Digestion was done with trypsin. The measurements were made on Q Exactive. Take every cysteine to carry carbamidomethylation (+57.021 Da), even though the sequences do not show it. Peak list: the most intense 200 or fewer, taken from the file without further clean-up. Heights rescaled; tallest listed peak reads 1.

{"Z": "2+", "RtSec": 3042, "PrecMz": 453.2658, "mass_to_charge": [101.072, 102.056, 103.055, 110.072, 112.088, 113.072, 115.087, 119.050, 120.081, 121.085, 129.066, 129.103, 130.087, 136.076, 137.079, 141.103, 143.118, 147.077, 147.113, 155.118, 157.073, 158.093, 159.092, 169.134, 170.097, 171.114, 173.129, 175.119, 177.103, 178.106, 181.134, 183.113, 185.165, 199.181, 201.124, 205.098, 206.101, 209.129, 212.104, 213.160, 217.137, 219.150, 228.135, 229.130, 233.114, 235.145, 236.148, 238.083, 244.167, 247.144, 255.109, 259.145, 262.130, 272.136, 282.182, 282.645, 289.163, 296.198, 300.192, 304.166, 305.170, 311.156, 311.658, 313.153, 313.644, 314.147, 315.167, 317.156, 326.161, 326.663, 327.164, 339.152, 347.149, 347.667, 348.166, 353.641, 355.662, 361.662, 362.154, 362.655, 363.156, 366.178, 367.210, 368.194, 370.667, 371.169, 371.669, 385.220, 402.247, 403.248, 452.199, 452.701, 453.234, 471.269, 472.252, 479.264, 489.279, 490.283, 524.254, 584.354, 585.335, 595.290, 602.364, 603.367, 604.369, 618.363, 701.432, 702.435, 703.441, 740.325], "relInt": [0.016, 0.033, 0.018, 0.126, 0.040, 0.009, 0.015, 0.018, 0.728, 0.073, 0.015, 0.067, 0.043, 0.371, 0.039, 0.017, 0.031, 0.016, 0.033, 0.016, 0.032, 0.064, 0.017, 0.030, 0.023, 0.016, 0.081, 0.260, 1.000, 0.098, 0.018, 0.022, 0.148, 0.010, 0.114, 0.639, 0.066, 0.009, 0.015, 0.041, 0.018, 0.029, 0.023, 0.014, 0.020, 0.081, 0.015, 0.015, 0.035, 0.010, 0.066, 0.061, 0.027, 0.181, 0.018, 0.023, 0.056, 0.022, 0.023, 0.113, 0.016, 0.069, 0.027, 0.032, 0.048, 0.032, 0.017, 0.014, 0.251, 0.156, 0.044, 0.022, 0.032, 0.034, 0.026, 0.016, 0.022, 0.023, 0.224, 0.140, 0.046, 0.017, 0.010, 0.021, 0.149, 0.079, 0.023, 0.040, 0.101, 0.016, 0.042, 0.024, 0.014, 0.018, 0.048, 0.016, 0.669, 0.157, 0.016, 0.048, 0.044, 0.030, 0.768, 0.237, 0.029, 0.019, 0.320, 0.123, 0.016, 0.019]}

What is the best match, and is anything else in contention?
GFVLSLNR
Match confidence: confident, 99%

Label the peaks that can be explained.
175.119 y1, 289.163 y2, 402.247 y3, 489.279 y4, 602.364 y5, 701.432 y6, 205.098 b2, 304.166 b3, 158.093 y1-NH3, 272.136 y2-NH3, 385.220 y3-NH3, 471.269 y4-H2O, 472.252 y4-NH3, 584.354 y5-H2O, 585.335 y5-NH3, 177.103 a2, 173.129 LS-CO internal, 183.113 LS-H2O internal, 185.165 VL-CO internal, 201.124 LS internal, 213.160 VL internal, 219.150 FV-CO internal, 228.135 LN internal, 247.144 FV internal, 282.182 VLS-H2O internal, 300.192 VLS internal, 315.167 SLN internal, 112.088 immonium R-NH3, 120.081 immonium F, 121.085 immonium F 13C, 178.106 a2 13C, 206.101 b2 13C, 305.170 b3 13C, 403.248 y3 13C, 490.283 y4 13C, 603.367 y5 13C, 604.369 y5 13C2, 702.435 y6 13C, 703.441 y6 13C2

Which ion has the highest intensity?
Ion: a2. m/z: 177.103. Corresponds to the first 2 residues (GF), charge 1+, minus CO.

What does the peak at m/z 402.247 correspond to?
mz=402.247; ion=y3; description=the last 3 residues (LNR), charge 1+